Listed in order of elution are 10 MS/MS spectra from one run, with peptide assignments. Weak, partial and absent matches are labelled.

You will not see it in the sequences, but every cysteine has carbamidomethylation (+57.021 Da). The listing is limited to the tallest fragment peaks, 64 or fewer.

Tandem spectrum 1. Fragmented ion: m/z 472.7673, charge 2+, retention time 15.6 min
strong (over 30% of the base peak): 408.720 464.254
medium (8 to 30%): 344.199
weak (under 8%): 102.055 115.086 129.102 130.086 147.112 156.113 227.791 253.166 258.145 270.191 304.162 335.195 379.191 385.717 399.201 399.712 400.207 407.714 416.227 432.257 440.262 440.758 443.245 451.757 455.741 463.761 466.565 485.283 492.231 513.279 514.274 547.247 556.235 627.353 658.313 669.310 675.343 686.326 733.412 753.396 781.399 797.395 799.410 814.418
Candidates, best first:
* IRNEREK - likely, 80%
Marked peaks:
- imm(E), 102.055
- y1-H2O, 129.102
- y1-NH3, 130.086
- y1, 147.112
- b2-NH3, 253.166
- y2-H2O, 258.145
- b2, 270.191
- b5++, 335.195
- b6++, 399.712
- y6-NH3++, 407.714
- y6++, 416.227
- y3, 432.257
- prec-H2O++, 463.761
- prec-NH3++, 464.254
- a4, 485.283
- b4, 513.279
- y5-NH3, 658.313
- y5, 675.343
- b6-NH3, 781.399
- y6-NH3, 814.418

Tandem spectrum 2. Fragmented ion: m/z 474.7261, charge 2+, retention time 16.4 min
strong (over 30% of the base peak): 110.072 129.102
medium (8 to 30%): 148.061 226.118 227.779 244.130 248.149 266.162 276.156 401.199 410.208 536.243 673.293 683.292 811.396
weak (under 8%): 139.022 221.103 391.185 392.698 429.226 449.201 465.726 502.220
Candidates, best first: no confident match

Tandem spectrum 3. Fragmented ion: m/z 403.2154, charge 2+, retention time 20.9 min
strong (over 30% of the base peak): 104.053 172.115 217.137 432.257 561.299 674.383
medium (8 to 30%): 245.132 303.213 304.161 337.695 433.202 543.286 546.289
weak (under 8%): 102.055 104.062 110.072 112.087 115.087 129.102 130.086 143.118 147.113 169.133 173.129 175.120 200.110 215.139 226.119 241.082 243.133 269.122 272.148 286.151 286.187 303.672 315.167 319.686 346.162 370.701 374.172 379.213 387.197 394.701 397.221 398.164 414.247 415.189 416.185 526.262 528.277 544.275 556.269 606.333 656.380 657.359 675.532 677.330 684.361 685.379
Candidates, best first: not identified

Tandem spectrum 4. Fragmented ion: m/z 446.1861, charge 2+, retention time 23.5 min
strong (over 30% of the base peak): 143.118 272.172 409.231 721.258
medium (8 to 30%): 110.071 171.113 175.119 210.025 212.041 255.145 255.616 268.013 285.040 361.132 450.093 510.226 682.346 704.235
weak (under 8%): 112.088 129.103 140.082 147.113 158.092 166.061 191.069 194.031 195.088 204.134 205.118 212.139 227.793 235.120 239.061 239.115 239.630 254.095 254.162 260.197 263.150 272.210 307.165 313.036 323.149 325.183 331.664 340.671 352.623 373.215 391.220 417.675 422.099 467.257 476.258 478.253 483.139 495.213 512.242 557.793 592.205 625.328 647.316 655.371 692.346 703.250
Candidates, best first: none found

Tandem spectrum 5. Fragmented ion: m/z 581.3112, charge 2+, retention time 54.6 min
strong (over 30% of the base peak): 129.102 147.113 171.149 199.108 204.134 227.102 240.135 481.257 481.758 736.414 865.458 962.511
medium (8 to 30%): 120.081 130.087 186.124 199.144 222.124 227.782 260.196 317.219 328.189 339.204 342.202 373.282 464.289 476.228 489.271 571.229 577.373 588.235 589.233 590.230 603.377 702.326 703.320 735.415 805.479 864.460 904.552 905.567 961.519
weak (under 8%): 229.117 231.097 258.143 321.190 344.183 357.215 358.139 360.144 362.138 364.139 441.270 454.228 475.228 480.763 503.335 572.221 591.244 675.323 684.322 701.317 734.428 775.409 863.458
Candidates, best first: no confident match
A peptide near this m/z would explain some peaks: EKVDLLFLGK (2+), giving y1 147.113, y2 204.134, b2 258.143, y3 317.219, b3 357.215, y4 464.289, y5 577.373, y7 805.479, y8 904.552

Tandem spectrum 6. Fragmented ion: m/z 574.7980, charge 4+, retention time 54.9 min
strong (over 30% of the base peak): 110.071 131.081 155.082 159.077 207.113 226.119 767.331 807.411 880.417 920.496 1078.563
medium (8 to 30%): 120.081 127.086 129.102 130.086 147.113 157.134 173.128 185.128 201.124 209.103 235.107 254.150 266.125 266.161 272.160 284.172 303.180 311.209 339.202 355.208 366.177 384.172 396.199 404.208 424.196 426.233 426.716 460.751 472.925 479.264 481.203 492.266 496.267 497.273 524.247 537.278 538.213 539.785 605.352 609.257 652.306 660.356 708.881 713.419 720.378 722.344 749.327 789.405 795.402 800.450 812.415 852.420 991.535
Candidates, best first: unknown

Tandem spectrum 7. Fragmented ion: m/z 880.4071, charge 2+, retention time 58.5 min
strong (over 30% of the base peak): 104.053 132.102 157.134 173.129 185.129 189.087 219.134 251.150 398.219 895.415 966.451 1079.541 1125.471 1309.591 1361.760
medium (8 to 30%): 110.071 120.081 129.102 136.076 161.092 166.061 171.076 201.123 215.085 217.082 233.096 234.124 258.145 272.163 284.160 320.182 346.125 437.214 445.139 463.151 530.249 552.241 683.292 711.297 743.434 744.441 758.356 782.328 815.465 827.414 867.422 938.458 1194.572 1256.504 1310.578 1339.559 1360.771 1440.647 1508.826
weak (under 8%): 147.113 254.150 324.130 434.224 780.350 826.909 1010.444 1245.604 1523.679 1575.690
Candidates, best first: none found

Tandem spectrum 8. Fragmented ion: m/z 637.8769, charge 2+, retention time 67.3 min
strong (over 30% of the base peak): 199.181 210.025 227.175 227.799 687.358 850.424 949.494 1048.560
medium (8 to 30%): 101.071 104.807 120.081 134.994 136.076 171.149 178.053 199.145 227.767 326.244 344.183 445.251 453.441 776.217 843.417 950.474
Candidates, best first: none found

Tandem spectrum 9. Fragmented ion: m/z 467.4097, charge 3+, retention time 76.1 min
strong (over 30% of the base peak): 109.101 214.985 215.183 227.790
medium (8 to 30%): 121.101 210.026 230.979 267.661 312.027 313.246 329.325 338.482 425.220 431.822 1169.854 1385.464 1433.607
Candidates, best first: unassigned

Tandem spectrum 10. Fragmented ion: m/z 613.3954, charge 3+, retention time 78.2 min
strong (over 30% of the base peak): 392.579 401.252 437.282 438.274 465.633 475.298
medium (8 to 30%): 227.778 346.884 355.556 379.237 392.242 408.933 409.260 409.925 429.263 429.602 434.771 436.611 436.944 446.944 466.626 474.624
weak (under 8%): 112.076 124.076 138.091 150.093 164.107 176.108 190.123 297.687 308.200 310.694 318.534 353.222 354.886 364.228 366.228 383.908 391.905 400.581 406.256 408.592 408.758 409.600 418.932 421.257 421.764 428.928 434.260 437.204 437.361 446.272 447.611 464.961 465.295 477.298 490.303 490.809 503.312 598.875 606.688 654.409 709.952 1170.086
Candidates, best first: none found

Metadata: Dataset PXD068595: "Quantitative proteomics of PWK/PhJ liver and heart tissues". The sample comes from Mus musculus. Recorded for this sample: strain: PWK/PhJ; material: heart. Protein cleavage by trypsin. The instrument in this experiment was Orbitrap Exploris 480; ions were fragmented by HCD.